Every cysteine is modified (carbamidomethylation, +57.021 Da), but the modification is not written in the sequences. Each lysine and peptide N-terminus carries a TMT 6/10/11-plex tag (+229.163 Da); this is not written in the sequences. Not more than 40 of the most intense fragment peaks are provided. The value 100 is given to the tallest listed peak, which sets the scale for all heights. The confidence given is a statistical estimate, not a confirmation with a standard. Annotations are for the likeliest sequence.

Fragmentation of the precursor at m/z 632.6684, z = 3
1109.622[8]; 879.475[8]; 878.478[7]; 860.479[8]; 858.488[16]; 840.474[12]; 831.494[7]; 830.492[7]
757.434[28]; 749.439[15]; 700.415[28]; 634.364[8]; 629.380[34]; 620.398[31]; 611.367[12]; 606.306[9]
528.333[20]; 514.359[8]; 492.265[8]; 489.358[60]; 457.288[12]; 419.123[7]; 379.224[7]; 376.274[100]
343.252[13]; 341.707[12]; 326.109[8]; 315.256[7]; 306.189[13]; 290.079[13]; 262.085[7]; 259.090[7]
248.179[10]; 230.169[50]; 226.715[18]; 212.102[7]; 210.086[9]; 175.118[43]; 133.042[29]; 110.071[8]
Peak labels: y1 = 376.274, y2 = 489.358, y3 = 620.398, y4 = 749.439, y5 = 878.478, b1 = 343.252, b3 = 528.333, b4 = 629.380, b5 = 700.415, b6 = 757.434, b7 = 858.488, y5-H2O = 860.479, b4-H2O = 611.367, b7-H2O = 840.474, a1 = 315.256, a7 = 830.492, int. EE = 259.090, int. TC = 262.085, int. CE = 290.079, int. CEE = 419.123, Imm-C(cam) = 133.042, intact tag = 230.169, a7 iso1 = 831.494
Candidates: {"LNATAGTCEEMIK": "tentative", "LNATAGTCEEMLK": "tentative"}
The I/L forms fit the peaks equally well.
Precursor neutral mass: 1894.983 Da

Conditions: Taxonomy: Arabidopsis thaliana. Conditions of this sample: material: whole seedlings. Protein cleavage by trypsin. Mass spectrometer: Q Exactive. Fragmentation method: HCD.